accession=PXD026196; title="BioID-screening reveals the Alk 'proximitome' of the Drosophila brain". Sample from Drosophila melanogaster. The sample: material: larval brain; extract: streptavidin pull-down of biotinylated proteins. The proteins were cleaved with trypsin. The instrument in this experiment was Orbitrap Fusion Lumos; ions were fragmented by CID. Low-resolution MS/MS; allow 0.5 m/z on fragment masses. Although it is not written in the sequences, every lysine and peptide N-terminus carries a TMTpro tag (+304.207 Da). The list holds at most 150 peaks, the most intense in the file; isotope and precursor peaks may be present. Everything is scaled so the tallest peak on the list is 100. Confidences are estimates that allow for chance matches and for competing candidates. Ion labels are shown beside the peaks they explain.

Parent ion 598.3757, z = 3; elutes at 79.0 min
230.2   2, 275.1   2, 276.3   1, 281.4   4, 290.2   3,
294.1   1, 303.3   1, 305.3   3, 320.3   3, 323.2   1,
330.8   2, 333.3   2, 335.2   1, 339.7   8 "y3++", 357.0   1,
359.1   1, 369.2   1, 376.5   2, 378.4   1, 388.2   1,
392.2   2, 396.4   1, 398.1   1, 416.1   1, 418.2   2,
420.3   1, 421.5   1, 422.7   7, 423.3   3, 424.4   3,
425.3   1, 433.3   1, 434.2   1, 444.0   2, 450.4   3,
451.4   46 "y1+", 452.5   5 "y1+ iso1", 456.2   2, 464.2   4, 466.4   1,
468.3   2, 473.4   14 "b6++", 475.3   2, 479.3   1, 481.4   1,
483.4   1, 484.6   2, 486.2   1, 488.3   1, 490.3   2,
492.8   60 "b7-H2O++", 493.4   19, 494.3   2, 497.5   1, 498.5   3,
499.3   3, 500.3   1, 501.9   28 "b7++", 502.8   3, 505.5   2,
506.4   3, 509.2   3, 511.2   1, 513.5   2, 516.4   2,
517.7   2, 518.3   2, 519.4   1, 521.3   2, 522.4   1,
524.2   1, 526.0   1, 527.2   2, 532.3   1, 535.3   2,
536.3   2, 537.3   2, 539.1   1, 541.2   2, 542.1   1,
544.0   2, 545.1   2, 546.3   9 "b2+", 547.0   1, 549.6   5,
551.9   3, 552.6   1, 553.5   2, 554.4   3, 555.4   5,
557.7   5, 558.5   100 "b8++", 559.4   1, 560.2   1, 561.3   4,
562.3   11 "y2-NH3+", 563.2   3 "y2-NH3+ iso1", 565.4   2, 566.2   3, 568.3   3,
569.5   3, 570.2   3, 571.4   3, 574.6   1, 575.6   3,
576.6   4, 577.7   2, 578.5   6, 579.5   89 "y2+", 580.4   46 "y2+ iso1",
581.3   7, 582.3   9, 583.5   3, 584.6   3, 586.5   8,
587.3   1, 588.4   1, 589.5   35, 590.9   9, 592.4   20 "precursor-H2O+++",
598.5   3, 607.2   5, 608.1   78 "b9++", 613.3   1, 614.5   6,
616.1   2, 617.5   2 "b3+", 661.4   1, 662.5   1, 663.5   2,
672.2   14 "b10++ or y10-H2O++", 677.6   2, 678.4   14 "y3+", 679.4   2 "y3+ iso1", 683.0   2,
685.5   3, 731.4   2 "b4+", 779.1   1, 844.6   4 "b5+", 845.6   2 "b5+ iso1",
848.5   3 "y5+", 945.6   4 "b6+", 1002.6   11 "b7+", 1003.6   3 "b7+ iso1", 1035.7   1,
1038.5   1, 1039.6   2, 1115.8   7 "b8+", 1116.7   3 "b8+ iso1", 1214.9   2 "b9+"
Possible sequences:
1) QLANLTGLVQK 99%
Modified residues: only the fixed ones | Chemical formula: C68[13C]14H143N17[15N]4O22 | Error: -0.8 ppm | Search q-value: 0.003 | Residues the ladder does not order: Q1-L2